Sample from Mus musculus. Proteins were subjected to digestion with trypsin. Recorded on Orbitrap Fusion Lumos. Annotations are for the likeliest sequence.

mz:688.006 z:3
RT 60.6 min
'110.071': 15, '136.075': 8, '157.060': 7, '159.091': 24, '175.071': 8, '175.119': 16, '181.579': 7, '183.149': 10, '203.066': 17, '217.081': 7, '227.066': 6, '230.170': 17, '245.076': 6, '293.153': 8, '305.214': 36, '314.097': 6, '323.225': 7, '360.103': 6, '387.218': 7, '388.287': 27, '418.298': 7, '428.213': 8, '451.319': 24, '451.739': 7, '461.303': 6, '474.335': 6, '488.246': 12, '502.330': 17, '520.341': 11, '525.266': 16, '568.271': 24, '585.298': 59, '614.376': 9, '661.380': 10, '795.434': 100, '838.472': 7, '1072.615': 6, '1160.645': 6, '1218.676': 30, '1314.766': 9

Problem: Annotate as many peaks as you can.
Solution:
175.12,y1
488.25,y4
585.30,y5
293.15,y5++
795.43,y7
614.38,y8++
1314.77,y9
203.07,b2
568.27,y5-NH3
314.10,b3-H2O
175.07,a2
217.08,SE internal
227.07,DE-H2O internal
245.08,DE internal
360.10,DED internal
502.33,SK[TMTpro]-H2O internal
520.34,SK[TMTpro] internal
159.09,W immonium
305.21,intact tag

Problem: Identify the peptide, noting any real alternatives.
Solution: SDEDDWSK[TMTpro]PLPPSER
Confidence in the match: very high
Other contenders: none in contention